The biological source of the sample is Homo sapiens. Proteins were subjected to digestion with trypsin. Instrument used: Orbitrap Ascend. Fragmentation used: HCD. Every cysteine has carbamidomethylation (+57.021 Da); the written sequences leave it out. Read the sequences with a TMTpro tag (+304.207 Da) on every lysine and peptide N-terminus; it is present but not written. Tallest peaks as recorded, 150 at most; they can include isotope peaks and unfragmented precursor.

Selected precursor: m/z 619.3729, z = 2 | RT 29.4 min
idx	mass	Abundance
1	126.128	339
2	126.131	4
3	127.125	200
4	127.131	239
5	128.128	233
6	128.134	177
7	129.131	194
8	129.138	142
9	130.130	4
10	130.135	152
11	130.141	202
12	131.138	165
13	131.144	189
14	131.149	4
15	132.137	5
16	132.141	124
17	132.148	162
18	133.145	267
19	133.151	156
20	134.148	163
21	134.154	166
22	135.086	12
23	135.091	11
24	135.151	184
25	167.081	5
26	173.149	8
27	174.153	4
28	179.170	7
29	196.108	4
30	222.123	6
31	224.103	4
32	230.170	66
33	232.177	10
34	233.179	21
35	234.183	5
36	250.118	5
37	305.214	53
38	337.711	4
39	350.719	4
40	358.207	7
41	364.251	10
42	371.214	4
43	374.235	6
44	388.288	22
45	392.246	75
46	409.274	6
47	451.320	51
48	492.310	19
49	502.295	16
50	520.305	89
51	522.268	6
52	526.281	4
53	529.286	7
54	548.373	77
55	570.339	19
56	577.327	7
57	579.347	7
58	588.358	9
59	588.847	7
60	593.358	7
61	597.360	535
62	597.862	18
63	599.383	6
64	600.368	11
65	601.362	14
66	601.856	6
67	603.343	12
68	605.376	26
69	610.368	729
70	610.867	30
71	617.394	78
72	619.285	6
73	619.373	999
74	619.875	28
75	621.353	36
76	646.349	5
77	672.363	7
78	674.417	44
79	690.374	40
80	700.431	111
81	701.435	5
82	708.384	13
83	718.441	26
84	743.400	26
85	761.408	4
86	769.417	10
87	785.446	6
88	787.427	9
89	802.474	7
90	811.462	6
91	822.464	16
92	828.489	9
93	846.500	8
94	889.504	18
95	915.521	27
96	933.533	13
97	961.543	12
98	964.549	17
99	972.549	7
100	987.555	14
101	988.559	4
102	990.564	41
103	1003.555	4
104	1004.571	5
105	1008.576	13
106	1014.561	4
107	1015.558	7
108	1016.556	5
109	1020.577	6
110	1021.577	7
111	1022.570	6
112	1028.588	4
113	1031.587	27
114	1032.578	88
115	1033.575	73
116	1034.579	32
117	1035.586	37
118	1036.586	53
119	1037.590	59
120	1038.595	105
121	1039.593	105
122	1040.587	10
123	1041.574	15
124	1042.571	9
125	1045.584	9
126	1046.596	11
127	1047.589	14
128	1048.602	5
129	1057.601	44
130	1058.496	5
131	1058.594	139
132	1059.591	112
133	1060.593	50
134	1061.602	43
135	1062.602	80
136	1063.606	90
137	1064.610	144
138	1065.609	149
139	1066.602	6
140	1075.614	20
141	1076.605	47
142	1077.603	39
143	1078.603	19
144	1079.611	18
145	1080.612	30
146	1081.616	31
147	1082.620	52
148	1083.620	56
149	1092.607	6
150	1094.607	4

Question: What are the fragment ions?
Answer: y1 +K at 451.320 | y2 +P at 548.373 | y6 at 846.500 | b1 +S at 392.246 | b4 +GGP at 603.343 | b5 +S at 690.374 | b6 +P at 787.427 | y3-H2O at 617.394 | y6-H2O at 828.489 | b5-H2O at 672.363 | b6-H2O at 769.417 | a1 at 364.251 | parent-H2O 2+ at 610.368 | parent 2+ at 619.373 | whole tag at 305.214 | reporter ion at 126.128 | reporter ion at 126.131 | reporter ion at 127.125 | reporter ion at 127.131 | reporter ion at 128.128 | reporter ion at 128.134 | reporter ion at 129.131 | reporter ion at 129.138 | reporter ion at 130.130 | reporter ion at 130.135 | reporter ion at 130.141 | reporter ion at 131.138 | reporter ion at 131.144 | reporter ion at 131.149 | reporter ion at 132.137 | reporter ion at 132.141 | reporter ion at 132.148 | reporter ion at 133.145 | reporter ion at 133.151 | reporter ion at 134.148 | reporter ion at 134.154 | reporter ion at 135.151 | parent-H2O 2+ isotope at 610.867 | parent 2+ isotope at 619.875

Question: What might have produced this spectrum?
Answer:
1. SGGPSPK - fairly high, 85%

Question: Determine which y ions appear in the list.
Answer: y1, y2 and y6.

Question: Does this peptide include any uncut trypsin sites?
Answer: Missed cleavages: none.

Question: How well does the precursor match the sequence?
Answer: Theoretical m/z 619.3734; mass error -0.9 ppm.

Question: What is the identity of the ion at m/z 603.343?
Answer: That peak, m/z 603.343, is b4: the first 4 residues (SGGP), charge 1+.